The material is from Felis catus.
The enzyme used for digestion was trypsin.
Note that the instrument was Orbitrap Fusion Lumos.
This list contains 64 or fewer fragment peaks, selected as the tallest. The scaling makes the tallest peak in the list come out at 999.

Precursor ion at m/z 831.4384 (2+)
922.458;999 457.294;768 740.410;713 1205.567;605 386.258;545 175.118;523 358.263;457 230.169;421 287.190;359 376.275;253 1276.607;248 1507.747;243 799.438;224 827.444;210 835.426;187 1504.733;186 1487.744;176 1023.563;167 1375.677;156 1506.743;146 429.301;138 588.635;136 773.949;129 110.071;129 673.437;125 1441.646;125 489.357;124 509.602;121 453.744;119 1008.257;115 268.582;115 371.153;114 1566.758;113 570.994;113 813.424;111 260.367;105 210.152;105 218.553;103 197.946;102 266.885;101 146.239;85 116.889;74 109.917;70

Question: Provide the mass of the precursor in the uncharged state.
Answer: Evaluating 2 × (m/z − 1.00728) gives 1660.862 Da.

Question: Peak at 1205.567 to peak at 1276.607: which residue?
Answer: The two peaks differ by 71.040; this matches alanine (A), residue mass 71.037.

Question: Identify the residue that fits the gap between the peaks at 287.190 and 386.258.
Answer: The residue matching the gap of 99.068 is valine (V), residue mass 99.068.

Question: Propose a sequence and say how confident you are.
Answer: {"(+229.16)-GVAPADSPVVYSDR": "high, 99%"}

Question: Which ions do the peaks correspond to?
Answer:
* 175.118 = y1+
* 230.169 = intact tag
* 287.190 = b1+
* 358.263 = a2+
* 371.153 = int(PADS)
* 386.258 = b2+
* 429.301 = a3+
* 457.294 = b3+
* 740.410 = b6+
* 827.444 = b7+
* 835.426 = y7+
* 922.458 = y8+
* 1023.563 = b9+
* 1205.567 = y11+
* 1276.607 = y12+
* 1375.677 = y13+
* 1487.744 = b13+

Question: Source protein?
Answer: LIM and cysteine rich domains 1 (LMCD1, A0ABI7VXJ9), residues 246 to 259.